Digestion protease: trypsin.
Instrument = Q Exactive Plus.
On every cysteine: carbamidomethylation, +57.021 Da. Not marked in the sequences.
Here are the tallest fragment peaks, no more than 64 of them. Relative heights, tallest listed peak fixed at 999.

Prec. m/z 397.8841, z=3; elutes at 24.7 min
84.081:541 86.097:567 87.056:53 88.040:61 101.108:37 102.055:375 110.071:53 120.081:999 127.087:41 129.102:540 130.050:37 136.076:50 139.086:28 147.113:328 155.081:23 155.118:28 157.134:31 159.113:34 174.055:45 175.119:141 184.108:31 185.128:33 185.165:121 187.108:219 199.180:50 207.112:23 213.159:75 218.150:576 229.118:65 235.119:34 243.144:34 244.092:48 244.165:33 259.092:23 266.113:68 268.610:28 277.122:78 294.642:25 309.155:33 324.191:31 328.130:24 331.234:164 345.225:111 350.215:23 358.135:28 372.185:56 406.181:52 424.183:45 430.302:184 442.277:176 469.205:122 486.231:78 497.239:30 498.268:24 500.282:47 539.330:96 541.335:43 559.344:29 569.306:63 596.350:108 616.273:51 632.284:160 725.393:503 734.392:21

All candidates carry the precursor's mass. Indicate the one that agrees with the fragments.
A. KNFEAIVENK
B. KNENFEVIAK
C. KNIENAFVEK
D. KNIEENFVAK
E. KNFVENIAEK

B

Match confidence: 99%
Assignments: K-NH3 immonium = 84.081, L/I immonium = 86.097, N immonium = 87.056, a1 = 101.108, E immonium = 102.055, F immonium = 120.081, y1-H2O = 129.102, y1 = 147.113, internal IA-CO = 157.134, internal IA = 185.128, internal VI-CO = 185.165, internal VI = 213.159, y2 = 218.150, internal EV = 229.118, b2 = 243.144, internal NE = 244.092, y3 = 331.234, internal NEN = 358.135, b3 = 372.185, y4 = 430.302, b4-NH3 = 469.205, b4 = 486.231, y5-H2O = 541.335, y5 = 559.344, b5-NH3 = 616.273